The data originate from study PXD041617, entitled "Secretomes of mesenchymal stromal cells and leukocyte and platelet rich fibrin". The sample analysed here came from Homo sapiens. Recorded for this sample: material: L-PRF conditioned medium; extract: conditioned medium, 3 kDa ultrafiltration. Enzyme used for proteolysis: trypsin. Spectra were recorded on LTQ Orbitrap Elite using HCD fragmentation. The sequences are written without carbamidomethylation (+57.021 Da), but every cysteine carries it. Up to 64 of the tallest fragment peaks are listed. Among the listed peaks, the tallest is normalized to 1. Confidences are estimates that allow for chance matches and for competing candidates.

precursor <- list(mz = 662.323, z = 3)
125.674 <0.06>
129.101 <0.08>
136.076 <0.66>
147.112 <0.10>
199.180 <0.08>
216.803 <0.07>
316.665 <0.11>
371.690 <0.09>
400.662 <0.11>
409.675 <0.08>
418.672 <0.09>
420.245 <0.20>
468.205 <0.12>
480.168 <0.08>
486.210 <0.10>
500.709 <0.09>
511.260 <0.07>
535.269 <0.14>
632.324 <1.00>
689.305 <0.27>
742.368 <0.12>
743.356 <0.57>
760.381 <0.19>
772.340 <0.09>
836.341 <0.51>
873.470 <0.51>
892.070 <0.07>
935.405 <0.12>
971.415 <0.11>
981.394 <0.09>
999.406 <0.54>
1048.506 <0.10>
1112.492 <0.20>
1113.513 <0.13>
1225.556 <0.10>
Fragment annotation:
129.101	y1-H2O
136.076	imm. Y
147.112	y1
316.665	y6^2
371.690	y7-H2O^2
409.675	b8-H2O^2
418.672	b8^2
420.245	y4
535.269	y5
632.324	y6
689.305	b7
742.368	y7-H2O
743.356	y7-NH3
760.381	y7
772.340	b8-CH4SO
836.341	b8
873.470	y8
935.405	b9-CH4SO
971.415	a9
981.394	b9-H2O
999.406	b9
1112.492	b10
ID: KGGETSEM(+15.99)YLIQPDSSVK - confident, 99%
Mods: oxidation on M8
Molecular formula: C84H137N21O32S
Calculated monoisotopic mass: 1983.9459 Da
Backbone bonds with an ion: 9 of 17
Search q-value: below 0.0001
Protein's organism: Homo sapiens
Observed mass: 1983.947 Da
Order not shown by the fragments: K1-E7, S15-V17